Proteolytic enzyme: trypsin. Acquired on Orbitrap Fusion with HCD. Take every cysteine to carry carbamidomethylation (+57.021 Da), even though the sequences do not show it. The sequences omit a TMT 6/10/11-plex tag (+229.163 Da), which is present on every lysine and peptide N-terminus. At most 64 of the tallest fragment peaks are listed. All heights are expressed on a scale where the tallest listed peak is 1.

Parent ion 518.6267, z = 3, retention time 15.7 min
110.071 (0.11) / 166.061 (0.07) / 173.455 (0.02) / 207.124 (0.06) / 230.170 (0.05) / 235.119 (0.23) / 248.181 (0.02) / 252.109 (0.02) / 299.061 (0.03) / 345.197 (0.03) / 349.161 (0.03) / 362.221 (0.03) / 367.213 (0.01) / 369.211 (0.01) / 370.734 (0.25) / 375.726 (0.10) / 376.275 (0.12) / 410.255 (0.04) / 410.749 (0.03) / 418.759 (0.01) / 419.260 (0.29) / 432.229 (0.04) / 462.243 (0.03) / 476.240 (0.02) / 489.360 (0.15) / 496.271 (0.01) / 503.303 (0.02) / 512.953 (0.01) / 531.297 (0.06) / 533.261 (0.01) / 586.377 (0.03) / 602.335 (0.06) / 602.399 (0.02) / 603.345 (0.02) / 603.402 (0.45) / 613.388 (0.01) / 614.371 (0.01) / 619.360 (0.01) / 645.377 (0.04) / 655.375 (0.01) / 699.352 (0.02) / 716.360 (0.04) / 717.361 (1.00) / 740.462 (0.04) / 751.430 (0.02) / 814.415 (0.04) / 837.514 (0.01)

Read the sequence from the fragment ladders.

With a charge of 3+, the precursor at m/z 518.6267 amounts to 1552.858 Da as a neutral molecule.

With water plus a proton (19.018) as the starting point, the y ladder from the C-terminus reads:
y1 376.275: +357.257 = K(+229.16)
y2 489.360: +113.085 = L/I
y3 603.402: +114.042 = N
y4 740.462: +137.060 = H
y5 837.514: +97.052 = P
End of the y ladder to MH+: 716.35 = a stretch that the mass alone does not identify

b series, reading in from the N-terminus, initial value a proton (1.007):
b1 345.197: +344.190 = D with the terminal +229.16
b2 432.229: +87.032 = S
b3 531.297: +99.068 = V
b4 602.335: +71.038 = A
b5 717.361: +115.026 = D
b6 814.415: +97.054 = P

The matched peptide reads DSVADPHNLK and has a calculated mass of 1552.862 Da. The mass differences alone cannot distinguish L from I.

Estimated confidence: very high
Fragment matches: imm H 110.07 | internal PH-CO 207.12 | tag ion 230.17 | internal PH 235.12 | internal HN 252.11 | b1 345.20 | internal PHN 349.16 | y4-NH3++ 362.22 | y4++ 370.73 | y1 376.28 | y5-NH3++ 410.75 | y5++ 419.26 | b2 432.23 | internal PHNL 462.24 | b7++ 476.24 | y2 489.36 | a3 503.30 | precursor-NH3+++ 512.95 | b3 531.30 | b8++ 533.26 | y3-NH3 586.38 | b4 602.34 | y3 603.40 | b5-H2O 699.35 | b5 717.36 | y4 740.46 | b6 814.42 | y5 837.51